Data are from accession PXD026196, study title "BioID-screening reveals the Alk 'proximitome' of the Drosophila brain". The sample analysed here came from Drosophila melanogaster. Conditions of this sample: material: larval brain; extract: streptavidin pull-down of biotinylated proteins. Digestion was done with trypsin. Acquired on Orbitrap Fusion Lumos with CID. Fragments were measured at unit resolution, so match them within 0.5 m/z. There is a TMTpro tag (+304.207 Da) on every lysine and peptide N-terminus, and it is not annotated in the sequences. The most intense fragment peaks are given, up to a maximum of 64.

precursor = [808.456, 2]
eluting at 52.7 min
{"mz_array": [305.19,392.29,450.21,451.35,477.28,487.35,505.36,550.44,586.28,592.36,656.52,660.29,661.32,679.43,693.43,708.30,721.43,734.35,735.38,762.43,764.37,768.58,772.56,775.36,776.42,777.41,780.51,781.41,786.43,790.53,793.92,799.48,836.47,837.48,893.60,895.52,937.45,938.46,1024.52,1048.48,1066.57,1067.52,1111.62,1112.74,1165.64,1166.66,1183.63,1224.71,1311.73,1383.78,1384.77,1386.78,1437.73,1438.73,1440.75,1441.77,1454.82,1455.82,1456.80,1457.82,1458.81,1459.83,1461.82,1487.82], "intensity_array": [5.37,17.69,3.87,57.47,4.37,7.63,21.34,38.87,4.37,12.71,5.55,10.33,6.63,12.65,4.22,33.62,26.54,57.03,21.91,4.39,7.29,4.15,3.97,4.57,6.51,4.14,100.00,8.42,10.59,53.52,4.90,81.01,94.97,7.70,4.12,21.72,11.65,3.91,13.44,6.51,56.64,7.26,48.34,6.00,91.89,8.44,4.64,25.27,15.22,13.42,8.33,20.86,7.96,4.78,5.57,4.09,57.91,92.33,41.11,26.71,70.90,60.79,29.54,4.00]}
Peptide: SISEDTEVK [99%]
Modified residues: only the fixed ones; Molecular formula: C57[13C]14H120N12[15N]4O25; Theoretical neutral mass: 1614.8962 Da; Bonds covered: 8 of 8; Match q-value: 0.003; From protein: Splicing factor SRp54 (Srp54, O61646); Residues: 477-485; Protein's organism: Drosophila melanogaster; Stretches of unproven order: none
Annotation:
y4	780.51
b5	836.47
b8	1165.64
prec-18^2	799.48
y1	451.35
b7	1066.57
y7	1111.62
y2	550.44
b4	721.43
y8	1224.71
y5	895.52
b2	505.36
b1	392.29
y6	1024.52
b3	592.36
y3	679.43
b6	937.45
b8+i	1166.66
y4+i	781.41
b5+i	837.48
b2-18	487.35
b7+i	1067.52
b7-18	1048.48
y7+i	1112.74
y4-18	762.43
a2	477.28
a4	693.43
b6+i	938.46